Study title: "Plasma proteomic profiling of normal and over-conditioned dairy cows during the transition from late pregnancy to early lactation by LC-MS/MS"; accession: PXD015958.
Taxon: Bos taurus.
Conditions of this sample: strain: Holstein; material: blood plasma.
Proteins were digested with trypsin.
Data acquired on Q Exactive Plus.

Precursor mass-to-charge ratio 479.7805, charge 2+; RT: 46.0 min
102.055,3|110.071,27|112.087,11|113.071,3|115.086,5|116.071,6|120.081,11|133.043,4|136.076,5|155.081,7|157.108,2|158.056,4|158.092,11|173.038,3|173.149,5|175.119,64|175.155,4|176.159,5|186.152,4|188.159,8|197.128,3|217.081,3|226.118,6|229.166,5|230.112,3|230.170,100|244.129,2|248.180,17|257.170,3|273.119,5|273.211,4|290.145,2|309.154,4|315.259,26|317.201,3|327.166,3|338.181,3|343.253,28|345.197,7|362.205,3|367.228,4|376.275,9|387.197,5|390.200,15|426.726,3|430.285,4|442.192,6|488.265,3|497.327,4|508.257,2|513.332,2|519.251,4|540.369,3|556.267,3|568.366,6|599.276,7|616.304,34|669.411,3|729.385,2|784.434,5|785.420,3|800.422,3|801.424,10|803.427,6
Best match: (tmt)-IPGATN(deam)R (very high, 99%)
PTMs: a TMT 6/10/11-plex tag on the N-terminus and deamidation on N6; Chemical formula: C38[13C]4H72N11[15N]O13; Calculated monoisotopic mass: 957.5446 Da; Error: +1.9 ppm; Share of listed intensity explained: 58%; Bonds covered: 6 of 6; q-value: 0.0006; From protein: Antithrombin-III (SERPINC1, P41361); Position in protein: 73-79; Observed mass: 957.546 Da
Assignments:
102.055,3 "none"|110.071,27 "none"|112.087,11 "imm R-NH3"|113.071,3 "none"|115.086,5 "none"|116.071,6 "none"|120.081,11 "none"|133.043,4 "none"|136.076,5 "none"|155.081,7 "none"|157.108,2 "y1-H2O"|158.056,4 "none"|158.092,11 "y1-NH3"|173.038,3 "none"|173.149,5 "none"|175.119,64 "y1"|175.155,4 "none"|176.159,5 "none"|186.152,4 "none"|188.159,8 "none"|197.128,3 "none"|217.081,3 "none"|226.118,6 "int(PGA)"|229.166,5 "none"|230.112,3 "int(GAT)"|230.170,100 "intact tag"|244.129,2 "none"|248.180,17 "none"|257.170,3 "none"|273.119,5 "y2-NH3"|273.211,4 "none"|290.145,2 "y2"|309.154,4 "none"|315.259,26 "a1"|317.201,3 "none"|327.166,3 "int(PGAT)"|338.181,3 "none"|343.253,28 "b1"|345.197,7 "none"|362.205,3 "none"|367.228,4 "none"|376.275,9 "none"|387.197,5 "none"|390.200,15 "none"|426.726,3 "none"|430.285,4 "none"|442.192,6 "int(PGATN(deam))"|488.265,3 "none"|497.327,4 "b3"|508.257,2 "none"|513.332,2 "none"|519.251,4 "y5"|540.369,3 "a4"|556.267,3 "none"|568.366,6 "b4"|599.276,7 "y6-NH3"|616.304,34 "y6"|669.411,3 "b5"|729.385,2 "none"|784.434,5 "b6"|785.420,3 "none"|800.422,3 "none"|801.424,10 "none"|803.427,6 "none"